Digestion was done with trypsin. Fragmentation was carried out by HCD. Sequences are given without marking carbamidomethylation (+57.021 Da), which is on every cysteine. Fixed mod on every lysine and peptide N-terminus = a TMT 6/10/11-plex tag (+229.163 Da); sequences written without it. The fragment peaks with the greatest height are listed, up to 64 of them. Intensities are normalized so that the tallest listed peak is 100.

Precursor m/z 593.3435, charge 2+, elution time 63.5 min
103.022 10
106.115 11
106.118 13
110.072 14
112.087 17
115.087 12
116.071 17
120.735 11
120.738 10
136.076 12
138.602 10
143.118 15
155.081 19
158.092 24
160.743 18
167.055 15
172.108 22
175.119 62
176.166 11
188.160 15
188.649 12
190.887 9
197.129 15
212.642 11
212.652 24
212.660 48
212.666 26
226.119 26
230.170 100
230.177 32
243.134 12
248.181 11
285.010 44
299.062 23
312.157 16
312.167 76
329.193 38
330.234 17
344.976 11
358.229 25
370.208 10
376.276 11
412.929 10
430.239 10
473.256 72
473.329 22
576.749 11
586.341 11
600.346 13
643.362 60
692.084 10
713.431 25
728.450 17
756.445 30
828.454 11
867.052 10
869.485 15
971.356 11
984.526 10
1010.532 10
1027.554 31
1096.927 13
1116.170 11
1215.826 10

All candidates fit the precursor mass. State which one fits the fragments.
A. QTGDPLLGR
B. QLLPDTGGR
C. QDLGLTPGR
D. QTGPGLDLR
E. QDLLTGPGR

Answer: C
Per candidate, the matched b and y ions number 3 for A, 3 for B, 11 for C, 3 for D and 8 for E.

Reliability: confident
Annotation: [(230.170, "whole tag"), (312.167, "y3-NH3"), (473.256, "b2"), (175.119, "y1"), (643.362, "b4"), (329.193, "y3"), (756.445, "b5"), (713.431, "y7"), (358.229, "b1"), (158.092, "y1-NH3"), (728.450, "a5"), (112.087, "R-NH3 immonium"), (330.234, "a1"), (600.346, "y6"), (586.341, "b3"), (828.454, "y8"), (430.239, "y4")]